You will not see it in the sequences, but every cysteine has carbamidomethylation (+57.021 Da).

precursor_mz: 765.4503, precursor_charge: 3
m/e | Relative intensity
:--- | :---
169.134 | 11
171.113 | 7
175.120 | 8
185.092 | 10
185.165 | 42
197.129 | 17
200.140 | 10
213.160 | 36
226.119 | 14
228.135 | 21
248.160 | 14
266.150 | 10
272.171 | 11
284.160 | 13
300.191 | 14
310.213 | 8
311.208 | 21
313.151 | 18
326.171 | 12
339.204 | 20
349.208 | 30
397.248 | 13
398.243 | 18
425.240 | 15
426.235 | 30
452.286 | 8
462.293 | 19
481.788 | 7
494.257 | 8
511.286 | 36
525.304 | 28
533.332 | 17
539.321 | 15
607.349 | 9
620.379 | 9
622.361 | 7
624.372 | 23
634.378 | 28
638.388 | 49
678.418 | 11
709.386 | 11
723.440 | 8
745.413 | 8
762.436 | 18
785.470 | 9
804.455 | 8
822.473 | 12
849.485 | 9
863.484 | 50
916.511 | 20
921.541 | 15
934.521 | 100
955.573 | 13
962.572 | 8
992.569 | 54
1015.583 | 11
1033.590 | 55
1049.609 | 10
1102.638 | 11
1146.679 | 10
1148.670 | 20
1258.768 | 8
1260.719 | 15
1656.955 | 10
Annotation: 171.11 internal GI; 185.09 internal SP; 185.17 a_2; 200.14 internal LN-CO; 213.16 b_2; 226.12 internal PAG; 228.14 internal LN; 248.16 y_2; 266.15 internal VSP-H2O; 284.16 internal VSP; 300.19 b_3; 313.15 internal SPAG; 339.20 internal PAGI; 349.21 y_3; 397.25 b_4; 398.24 internal NLVA; 462.29 y_4; 511.29 internal PSVLN; 525.30 b_6; 533.33 y_5; 620.38 b_7-H2O; 624.37 internal PSVLNL; 634.38 y_6; 638.39 b_7; 745.41 y_7-NH3; 762.44 y_7; 804.46 b_9-H2O; 822.47 b_9; 863.48 y_8; 916.51 y_9-H2O; 921.54 b_10; 934.52 y_9; 1015.58 y_10-H2O; 1033.59 y_10; 1146.68 y_11; 1148.67 b_12; 1260.72 y_12; 1656.96 y_16
Possible sequences:
* IVSPAGIPSVLNLVATQTALTTK | near certain, 99%
Elemental formula: C103H180N26O32 | Precursor error: +1.5 ppm | Intensity explained: 72% | Protein: Amino acid ABC transporter (FRAAL3532, Q0RJY5) | Location: 153-175 | Species: Frankia alni | Residues the ladder does not order: I1-V2, A5-G6, P8-S9, T22-K23

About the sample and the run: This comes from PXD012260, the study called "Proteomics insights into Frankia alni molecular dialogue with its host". Species: Frankia alni ACN14a. Recorded for this sample: strain: ACN14a. Digest: trypsin. The mass spectrometer was Q Exactive.